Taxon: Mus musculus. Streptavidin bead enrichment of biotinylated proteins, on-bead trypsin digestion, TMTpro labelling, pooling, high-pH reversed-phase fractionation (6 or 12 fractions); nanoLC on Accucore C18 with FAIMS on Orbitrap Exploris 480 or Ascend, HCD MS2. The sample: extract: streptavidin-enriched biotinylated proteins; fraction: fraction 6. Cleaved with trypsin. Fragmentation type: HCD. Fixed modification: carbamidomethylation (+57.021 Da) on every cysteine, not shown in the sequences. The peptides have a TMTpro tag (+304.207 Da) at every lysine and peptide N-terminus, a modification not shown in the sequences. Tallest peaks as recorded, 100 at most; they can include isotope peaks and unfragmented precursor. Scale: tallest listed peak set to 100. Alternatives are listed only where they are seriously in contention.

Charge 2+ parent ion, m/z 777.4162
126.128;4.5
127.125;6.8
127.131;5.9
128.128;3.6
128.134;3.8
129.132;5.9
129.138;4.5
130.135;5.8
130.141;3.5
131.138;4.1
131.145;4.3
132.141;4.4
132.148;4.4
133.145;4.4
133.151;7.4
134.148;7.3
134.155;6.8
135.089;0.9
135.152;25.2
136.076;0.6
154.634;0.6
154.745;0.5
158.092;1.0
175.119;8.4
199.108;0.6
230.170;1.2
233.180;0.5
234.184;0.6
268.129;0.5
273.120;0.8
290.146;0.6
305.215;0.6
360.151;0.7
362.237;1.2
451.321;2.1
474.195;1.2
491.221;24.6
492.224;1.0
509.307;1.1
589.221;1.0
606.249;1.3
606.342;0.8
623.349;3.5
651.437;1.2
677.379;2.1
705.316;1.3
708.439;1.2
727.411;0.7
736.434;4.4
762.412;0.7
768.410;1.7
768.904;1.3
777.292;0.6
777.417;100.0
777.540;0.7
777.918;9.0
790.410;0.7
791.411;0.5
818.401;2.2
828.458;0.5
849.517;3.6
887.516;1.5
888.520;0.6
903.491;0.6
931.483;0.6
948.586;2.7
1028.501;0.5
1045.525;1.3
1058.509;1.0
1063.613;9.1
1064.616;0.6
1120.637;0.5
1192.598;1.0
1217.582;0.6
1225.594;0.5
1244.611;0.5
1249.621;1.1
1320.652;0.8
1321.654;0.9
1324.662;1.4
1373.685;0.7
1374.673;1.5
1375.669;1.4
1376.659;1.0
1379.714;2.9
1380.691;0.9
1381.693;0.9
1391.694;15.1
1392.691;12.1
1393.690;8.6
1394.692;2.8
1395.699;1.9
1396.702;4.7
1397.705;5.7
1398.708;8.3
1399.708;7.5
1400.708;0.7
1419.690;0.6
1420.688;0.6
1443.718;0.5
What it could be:
1. GFNILVDGGSDR (99%)
Elemental formula: C61[13C]7H109N17[15N]2O22
Theoretical neutral mass: 1552.8170 Da
Share of listed intensity explained: 75%
Bond coverage: 10 of 11
Peptide ends: one end was not made by the enzyme
Assigned peaks:
- reporter, 126.128
- reporter, 127.125
- reporter, 127.131
- reporter, 128.128
- reporter, 128.134
- reporter, 129.132
- reporter, 129.138
- reporter, 130.135
- reporter, 130.141
- reporter, 131.138
- reporter, 131.145
- reporter, 132.141
- reporter, 132.148
- reporter, 133.145
- reporter, 133.151
- reporter, 134.148
- reporter, 134.155
- reporter, 135.152
- y1-NH3, 158.092
- y1, 175.119
- y2-NH3, 273.120
- y2, 290.146
- intact tag, 305.215
- y3-NH3, 360.151
- b1, 362.237
- y5-NH3, 474.195
- y5, 491.221
- y5 isotope, 492.224
- b2, 509.307
- y6-NH3, 589.221
- y6, 606.249
- b3, 623.349
- y7, 705.316
- a4, 708.439
- b4, 736.434
- prec-H2O^2, 768.410
- prec^2, 777.417
- prec^2 isotope, 777.918
- y8, 818.401
- b5, 849.517
- y9, 931.483
- b6, 948.586
- y10-NH3, 1028.501
- y10, 1045.525
- b7, 1063.613
- b7 isotope, 1064.616
- b8, 1120.637
- y11, 1192.598
- b11, 1379.714